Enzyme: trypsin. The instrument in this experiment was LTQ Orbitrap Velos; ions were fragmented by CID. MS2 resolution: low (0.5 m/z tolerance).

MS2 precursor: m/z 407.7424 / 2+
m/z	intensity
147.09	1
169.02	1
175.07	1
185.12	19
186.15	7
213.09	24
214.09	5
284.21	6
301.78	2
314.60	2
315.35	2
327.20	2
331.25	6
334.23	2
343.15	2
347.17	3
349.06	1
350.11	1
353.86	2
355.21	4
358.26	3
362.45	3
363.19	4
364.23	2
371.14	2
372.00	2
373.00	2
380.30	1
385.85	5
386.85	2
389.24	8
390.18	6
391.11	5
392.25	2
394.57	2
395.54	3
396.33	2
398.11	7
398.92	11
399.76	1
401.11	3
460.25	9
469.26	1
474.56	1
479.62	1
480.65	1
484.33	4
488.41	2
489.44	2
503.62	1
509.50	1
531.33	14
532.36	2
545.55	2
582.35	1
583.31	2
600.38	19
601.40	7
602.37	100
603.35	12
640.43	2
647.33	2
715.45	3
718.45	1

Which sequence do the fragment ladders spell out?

The precursor has m/z 407.7424 and charge 2+, which gives a neutral mass of 813.470 Da.

y series, reading in from the C-terminus, initial value water plus a proton (19.018):
y? 331.25: +312.23 = a gap consistent with R + R
y? 460.25: +129.00 = E
y? 531.33: +71.08 = A
y? 602.37: +71.04 = A
y? 715.45: +113.08 = L/I
The gap from the last y ion to the whole peptide (MH+) is 99.03, which corresponds to V

The b series goes from the N-terminus, and its starting value is a proton (1.007):
b2 213.09: +212.08 = a mass that would fit D + P, or L/I + V
b3 284.21: +71.12 = A
b4 355.21: +71.00 = A
b5 484.33: +129.12 = E
From the final b ion to the full peptide (MH+, water subtracted): 312.14 = a gap consistent with R + R

Putting the steps together: VLAAE<312.23>. This is not a full sequence. L is written for L/I.

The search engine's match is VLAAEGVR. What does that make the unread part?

- GVR: calculated 312.191, observed 312.23
The whole peptide comes to 813.471 Da, against 813.470 measured.

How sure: secure
What each peak is: 602.37 [y6], 213.09 [b2], 185.12 [a2], 531.33 [y5], 603.35 [y6 13C], 398.92 [p-H2O^2], 460.25 [y4], 331.25 [y3], 284.21 [b3], 484.33 [b5], 355.21 [b4], 715.45 [y7], 358.26 [y7^2], 301.78 [y6^2], 532.36 [y5 13C]